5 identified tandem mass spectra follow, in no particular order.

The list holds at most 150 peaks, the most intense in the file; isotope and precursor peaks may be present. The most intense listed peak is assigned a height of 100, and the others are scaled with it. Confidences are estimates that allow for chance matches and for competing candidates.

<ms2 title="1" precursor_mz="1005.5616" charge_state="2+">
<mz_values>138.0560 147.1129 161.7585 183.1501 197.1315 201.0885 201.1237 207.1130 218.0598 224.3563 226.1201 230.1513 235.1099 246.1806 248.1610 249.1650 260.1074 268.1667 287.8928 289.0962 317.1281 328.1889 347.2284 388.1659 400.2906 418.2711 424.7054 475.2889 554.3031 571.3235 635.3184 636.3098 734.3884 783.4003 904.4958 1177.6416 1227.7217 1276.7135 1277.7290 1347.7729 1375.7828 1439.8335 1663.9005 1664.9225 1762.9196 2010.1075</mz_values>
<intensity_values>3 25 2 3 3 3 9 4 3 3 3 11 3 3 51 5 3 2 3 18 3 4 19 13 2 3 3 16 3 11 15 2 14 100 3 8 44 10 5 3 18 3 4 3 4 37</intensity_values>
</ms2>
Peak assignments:
ion	m/z
y1 +K	147.1129
y2 +T	248.1610
y3 +V	347.2284
y4 +A	418.2711
y5 +G	475.2889
y6 +C(+57.02)	635.3184
y7 +V	734.3884
y9 +AV	904.4958
y12 +PIL	1227.7217
b5	571.3235
b7 +PD	783.4003
b11	1177.6416
b12 +V	1276.7135
b13 +V	1375.7828
b16 +C(+57.02)GA	1663.9005
b17 +V	1762.9196
y2-H2O	230.1513
b2-H2O	197.1315
b3-H2O	268.1667
b5-NH3	554.3031
precursor	2010.1075
internal AE	201.0885
internal VT	201.1237
internal C(+57.02)G	218.0598
internal VC(+57.02)	260.1074
internal C(+57.02)GA	289.0962
internal VC(+57.02)G	317.1281
internal VC(+57.02)GA	388.1659
y2 iso1	249.1650
Likeliest peptide: LTAERPDPILAVVC(+57.02)GAVTK (90%)
Formula: C88H152N24O27S
Mass error: +5.3 ppm
Bonds covered: 11 of 18
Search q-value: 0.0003
From protein: Biotin carboxylase (SMACR_09567, A0A8S8ZG96)
Location: 562-580

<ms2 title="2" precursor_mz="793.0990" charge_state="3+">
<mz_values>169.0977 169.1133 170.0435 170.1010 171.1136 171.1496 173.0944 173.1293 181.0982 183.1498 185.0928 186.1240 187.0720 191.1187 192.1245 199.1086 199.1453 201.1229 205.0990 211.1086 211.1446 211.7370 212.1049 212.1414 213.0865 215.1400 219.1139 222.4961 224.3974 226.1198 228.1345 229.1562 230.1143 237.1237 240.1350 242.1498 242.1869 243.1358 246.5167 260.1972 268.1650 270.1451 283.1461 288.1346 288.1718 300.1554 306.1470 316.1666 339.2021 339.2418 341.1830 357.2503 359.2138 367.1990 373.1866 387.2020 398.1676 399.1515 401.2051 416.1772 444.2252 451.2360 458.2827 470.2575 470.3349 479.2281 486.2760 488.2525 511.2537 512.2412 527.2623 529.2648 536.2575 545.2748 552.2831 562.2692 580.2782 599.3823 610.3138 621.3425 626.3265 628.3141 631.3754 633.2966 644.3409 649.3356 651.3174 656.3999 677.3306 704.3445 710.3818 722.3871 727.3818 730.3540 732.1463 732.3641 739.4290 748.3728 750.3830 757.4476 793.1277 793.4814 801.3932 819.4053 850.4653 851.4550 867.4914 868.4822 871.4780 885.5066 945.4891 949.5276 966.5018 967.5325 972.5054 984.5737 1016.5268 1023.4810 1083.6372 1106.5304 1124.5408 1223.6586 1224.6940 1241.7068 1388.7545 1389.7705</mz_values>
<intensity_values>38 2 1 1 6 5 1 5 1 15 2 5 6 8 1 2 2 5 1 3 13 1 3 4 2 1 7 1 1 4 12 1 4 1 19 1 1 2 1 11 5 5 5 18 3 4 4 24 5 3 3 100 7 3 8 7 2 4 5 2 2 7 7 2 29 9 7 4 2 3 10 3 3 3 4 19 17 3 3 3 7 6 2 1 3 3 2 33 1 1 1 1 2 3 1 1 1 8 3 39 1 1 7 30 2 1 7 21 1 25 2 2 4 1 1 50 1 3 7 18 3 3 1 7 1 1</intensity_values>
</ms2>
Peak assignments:
ion	m/z
y2 +LK	260.1972
y3 +P	357.2503
y4 +L	470.3349
y5 +E	599.3823
y6 +G	656.3999
y7 +T	757.4476
y8 +Q	885.5066
y9 +V	984.5737
y10 +V	1083.6372
y12 +GT	1241.7068
b2 +GI	171.1136
b3 +P	268.1650
b4 +A	339.2021
b5 +F	486.2760
b6 +Y	649.3356
b7 +T	750.3830
y2-H2O	242.1869
y3-H2O	339.2418
y7-H2O	739.4290
y8-H2O	867.4914
y8-NH3	868.4822
y12-NH3	1224.6940
a6	621.3425
a7	722.3871
internal PA	169.0977
internal VV-CO	171.1496
internal TV-CO	173.1293
internal TP-H2O	181.0982
internal IP-CO	183.1498
internal GE	187.0720
internal AF-CO	191.1187
internal TP	199.1086
internal VV	199.1453
internal TV	201.1229
internal FG	205.0990
internal IP	211.1446
internal QT-H2O	212.1049
internal EL-CO	215.1400
internal AF	219.1139
internal VQ	228.1345
internal QT	230.1143
internal PAA	240.1350
internal EL	243.1358
internal TPA	270.1451
internal FGT-H2O	288.1346
internal GEL	300.1554
internal FGT	306.1470
internal PAF	316.1666
internal TPAA	341.1830
internal PAAF	387.2020
internal TGEL	401.2051
internal QTGE	416.1772
internal PAAFG	444.2252
internal PAFY	479.2281
internal PAAFGT	545.2748
internal PAFYT	580.2782
internal PAFYTP	677.3306
internal PA iso1	170.1010
internal AF-CO iso1	192.1245
Likeliest peptide: GIPAFYTPAAFGTVVQTGELPLK (99%)
Formula: C113H173N25O31
Mass error: +0.9 ppm
Bonds covered: 16 of 22
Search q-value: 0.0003
From protein: Succinyl-CoA:3-ketoacid-coenzyme A transferase (SMACR_05910, A0A8S8ZW97)
Location: 148-170

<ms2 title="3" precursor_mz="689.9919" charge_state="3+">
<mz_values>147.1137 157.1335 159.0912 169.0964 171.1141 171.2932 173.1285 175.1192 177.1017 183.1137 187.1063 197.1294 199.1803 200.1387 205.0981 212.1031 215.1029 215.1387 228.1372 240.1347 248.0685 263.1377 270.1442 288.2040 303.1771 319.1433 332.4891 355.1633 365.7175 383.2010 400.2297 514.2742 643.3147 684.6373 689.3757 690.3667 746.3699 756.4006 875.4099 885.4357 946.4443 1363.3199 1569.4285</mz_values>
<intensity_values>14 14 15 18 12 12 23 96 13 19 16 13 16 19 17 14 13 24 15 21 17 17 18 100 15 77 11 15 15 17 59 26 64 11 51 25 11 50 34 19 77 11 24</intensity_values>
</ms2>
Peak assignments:
ion	m/z
y1 +R	175.1192
y2 +Q	303.1771
y3 +P	400.2297
y4 +N	514.2742
y5 +E	643.3147
y6 +I	756.4006
y7 +E	885.4357
b2 +VD	215.1029
y3-NH3	383.2010
a2	187.1063
Likeliest peptide: VDYSALEGANYEIENPQR (90%)
Formula: C89H134N24O33
Mass error: -0.3 ppm
Bonds covered: 8 of 17
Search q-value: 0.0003
From protein: Double-strand break repair protein (SMACR_00050, A0A8S8ZDF7)
Location: 372-389

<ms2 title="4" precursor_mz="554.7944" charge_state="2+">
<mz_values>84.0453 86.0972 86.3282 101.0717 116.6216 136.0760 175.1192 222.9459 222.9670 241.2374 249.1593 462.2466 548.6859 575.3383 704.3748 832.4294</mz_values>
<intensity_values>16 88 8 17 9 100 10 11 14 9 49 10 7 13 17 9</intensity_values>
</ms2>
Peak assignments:
ion	m/z
y1 +R	175.1192
y4 +GMV	462.2466
y5 +L	575.3383
y7 +QE	832.4294
b6	704.3748
a2	249.1593
imm E-H2O	84.0453
imm L/I	86.0972
imm Q	101.0717
imm Y	136.0760
Likeliest peptide: LYQELGMVR (99%)
Formula: C49H81N13O14S
Mass error: -0.4 ppm
Bonds covered: 5 of 8
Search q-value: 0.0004
From protein: FmHP protein (SMACR_07840, A0A8S8ZLP4)
Location: 193-201

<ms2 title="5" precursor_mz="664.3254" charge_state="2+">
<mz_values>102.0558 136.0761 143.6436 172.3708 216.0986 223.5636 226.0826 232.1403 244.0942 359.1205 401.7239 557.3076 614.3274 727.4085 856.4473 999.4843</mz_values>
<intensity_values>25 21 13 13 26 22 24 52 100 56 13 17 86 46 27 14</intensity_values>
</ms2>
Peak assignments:
ion	m/z
y2 +GR	232.1403
y5 +PVE	557.3076
y6 +G	614.3274
y7 +L	727.4085
y8 +E	856.4473
b2 +NE	244.0942
b3 +D	359.1205
b2-H2O	226.0826
a2	216.0986
imm E	102.0558
Likeliest peptide: NEDIELGPVEGR (99%)
Formula: C55H90N16O22
Mass error: -4.0 ppm
Bonds covered: 7 of 11
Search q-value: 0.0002
From protein: GDP-mannose transporter (SMACR_05370, A0A8S8ZNF1)
Location: 6-17

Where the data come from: Source species: Sordaria macrospora. Enzyme: trypsin. Spectra from Q Exactive HF. Fragments with a clear isotope pattern were recalculated as singly charged ions.